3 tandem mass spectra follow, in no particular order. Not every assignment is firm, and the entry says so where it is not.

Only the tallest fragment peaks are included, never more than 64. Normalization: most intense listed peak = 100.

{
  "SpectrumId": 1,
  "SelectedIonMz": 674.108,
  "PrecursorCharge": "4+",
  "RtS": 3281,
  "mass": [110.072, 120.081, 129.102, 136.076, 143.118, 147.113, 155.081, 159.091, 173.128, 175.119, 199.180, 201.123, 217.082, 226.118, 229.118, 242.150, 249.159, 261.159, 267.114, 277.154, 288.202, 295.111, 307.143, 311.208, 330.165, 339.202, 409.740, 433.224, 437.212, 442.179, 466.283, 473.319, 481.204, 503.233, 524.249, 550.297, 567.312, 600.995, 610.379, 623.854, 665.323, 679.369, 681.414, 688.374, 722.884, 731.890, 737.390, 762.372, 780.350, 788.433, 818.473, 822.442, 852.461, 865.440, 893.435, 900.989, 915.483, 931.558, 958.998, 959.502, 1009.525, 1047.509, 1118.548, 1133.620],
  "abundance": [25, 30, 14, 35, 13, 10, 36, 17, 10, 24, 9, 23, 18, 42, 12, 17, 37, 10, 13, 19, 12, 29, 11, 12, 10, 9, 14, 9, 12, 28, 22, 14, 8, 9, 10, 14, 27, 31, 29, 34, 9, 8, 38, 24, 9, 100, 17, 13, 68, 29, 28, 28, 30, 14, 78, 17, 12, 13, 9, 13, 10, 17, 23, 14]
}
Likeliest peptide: AVEHLDDLPGALSELSDLHAHK(cam)LR - moderate; AVEHLDDLPGALSELSDLHAH(cam)KLR - very weak
Too few site-determining ions to place the modification firmly.
From protein: Hemoglobin subunit alpha (HBA, P01966)
Explained peaks for the first candidate:
110.07,imm. H
143.12,a2
155.08,internal PG
173.13,internal LS-CO
175.12,y1
201.12,internal LS
217.08,internal SE
226.12,internal PGA
229.12,internal VE
242.15,internal GAL
288.20,y2
330.17,internal LSE
339.20,internal LPGA
409.74,y6++
437.21,b4
466.28,y7++
473.32,y3
481.20,internal HLDD
550.30,b5
567.31,y9++
601.00,y16+++
610.38,y4
623.85,y10++
665.32,b6
679.37,y11-H2O++
681.41,y5
688.37,y11++
722.88,y12-H2O++
731.89,y12++
780.35,b7
788.43,y13++
818.47,y6
852.46,y15++
865.44,a8
893.44,b8
900.99,y16++
931.56,y7
1047.51,b10
1118.55,b11
1133.62,y9

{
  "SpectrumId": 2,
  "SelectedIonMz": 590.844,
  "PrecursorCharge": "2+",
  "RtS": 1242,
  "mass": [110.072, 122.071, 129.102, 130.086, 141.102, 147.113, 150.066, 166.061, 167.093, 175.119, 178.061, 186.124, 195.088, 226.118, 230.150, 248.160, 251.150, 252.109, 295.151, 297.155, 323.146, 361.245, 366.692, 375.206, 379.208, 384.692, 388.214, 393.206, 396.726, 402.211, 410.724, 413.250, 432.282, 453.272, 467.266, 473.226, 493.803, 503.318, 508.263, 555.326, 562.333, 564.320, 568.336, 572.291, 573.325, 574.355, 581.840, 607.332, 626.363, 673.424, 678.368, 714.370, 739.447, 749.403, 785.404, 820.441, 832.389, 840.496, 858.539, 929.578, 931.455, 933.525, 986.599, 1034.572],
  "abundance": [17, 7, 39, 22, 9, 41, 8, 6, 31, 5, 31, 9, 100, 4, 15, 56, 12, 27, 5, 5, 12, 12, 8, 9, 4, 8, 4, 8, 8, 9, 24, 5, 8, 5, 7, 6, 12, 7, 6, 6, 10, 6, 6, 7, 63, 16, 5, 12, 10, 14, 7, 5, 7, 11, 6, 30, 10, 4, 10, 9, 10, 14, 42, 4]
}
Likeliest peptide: GHGAK(cam)VAAALTK - strong
Molecular formula: C51H89N17O15
Calculated monoisotopic mass: 1179.6724 Da
Share of listed intensity explained: 70%
Bond coverage: 11 of 11
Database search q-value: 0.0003
From protein: Hemoglobin subunit alpha (HBA, P01966)
Explained peaks:
110.07,imm. H
129.10,y1-H2O
130.09,y1-NH3
147.11,y1
167.09,a2
195.09,b2
230.15,y2-H2O
248.16,y2
252.11,b3
295.15,a4
323.15,b4
361.25,y3
366.69,b8-NH3++
375.21,b8++
402.21,b9-NH3++
410.72,b9++
413.25,internal GAK(cam)V
432.28,y4
467.27,b10++
493.80,y10++
503.32,y5
508.26,b5
562.33,y11++
574.36,y6
581.84,prec-H2O++
607.33,b6
673.42,y7
678.37,b7
749.40,b8
820.44,b9
858.54,y8
929.58,y9
933.53,b10
986.60,y10
1034.57,b11

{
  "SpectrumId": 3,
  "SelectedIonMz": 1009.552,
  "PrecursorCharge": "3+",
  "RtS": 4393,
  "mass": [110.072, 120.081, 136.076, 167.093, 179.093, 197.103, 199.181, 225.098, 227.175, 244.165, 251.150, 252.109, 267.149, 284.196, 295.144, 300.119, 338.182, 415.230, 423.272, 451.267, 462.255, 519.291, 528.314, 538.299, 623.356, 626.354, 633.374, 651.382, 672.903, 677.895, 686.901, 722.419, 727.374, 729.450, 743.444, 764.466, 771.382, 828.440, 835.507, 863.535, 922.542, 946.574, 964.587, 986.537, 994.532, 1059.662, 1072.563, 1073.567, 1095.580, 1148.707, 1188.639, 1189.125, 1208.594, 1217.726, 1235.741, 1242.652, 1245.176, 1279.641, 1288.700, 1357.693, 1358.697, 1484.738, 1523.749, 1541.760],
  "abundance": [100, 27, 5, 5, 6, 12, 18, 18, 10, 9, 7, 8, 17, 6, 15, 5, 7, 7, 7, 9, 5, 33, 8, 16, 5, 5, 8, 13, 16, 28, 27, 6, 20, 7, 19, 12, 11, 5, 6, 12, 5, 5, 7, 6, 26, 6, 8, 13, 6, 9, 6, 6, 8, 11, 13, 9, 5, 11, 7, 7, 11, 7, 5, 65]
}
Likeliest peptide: LLSHSLLVTLASHLPSDFTPAVH(cam)ASLDK - strong
Molecular formula: C137H220N36O41
Calculated monoisotopic mass: 3025.6237 Da
Share of listed intensity explained: 71%
Bond coverage: 17 of 27
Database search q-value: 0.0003
From protein: Hemoglobin subunit alpha (HBA, P01966)
Explained peaks:
110.07,imm. H
120.08,imm. F
197.10,internal SH-CO
199.18,a2
225.10,internal SH
227.18,b2
251.15,internal HL
267.15,y5++
300.12,internal PSD
338.18,internal LSH
423.27,a4
451.27,b4
462.26,y4
538.30,b5
633.37,b6-H2O
651.38,b6
677.90,b13-H2O++
686.90,b13++
727.37,y6
743.44,b14++
764.47,b7
771.38,y14++
863.54,b8
946.57,b9-H2O
964.59,b9
994.53,y9
1059.66,b10-H2O
1095.58,y10
1148.71,b11
1188.64,y22++
1217.73,b12-H2O
1235.74,b12
1242.65,y11
1245.18,y23++
1288.70,y24++
1523.75,y14-H2O
1541.76,y14

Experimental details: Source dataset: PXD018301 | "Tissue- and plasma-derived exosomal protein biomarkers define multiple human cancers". The study's record names Homo sapiens and Mus musculus. Conditions of this sample: strain: 4T1 (breast cancer cell line); material: exosomes from cell culture supernatant; extract: sequential ultracentrifugation, tryptic digest. Digestion: trypsin. Fragmentation method: HCD.